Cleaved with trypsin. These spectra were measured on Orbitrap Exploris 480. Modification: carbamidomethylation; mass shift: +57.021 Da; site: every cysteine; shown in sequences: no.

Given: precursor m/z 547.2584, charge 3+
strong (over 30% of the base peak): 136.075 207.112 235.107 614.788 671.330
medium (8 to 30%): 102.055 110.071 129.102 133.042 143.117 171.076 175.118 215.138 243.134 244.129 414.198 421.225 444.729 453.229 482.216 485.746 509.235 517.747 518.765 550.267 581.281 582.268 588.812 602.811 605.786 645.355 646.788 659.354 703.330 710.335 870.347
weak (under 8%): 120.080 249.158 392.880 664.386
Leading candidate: AYLEEECPGM[Oxidation]LRR - 0.98
Mass error: +2.4 ppm
Share of listed intensity explained: 70%
Bonds covered: 6 of 12
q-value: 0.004
Ions assigned: 102.055: imm(E) | 133.042: imm(C(cam)) | 136.075: imm(Y) | 175.118: y1 | 207.112: a2 | 215.138: int. LE-28 | 235.107: b2 | 243.134: int. LE | 421.225: y7-64^2 | 453.229: y7^2 | 485.746: y8-64^2 | 509.235: y8-17^2 | 517.747: y8^2 | 550.267: y9-64^2 | 582.268: y9^2 | 614.788: y10-64^2 | 646.788: y10^2 | 671.330: y11-64^2 | 703.330: y11^2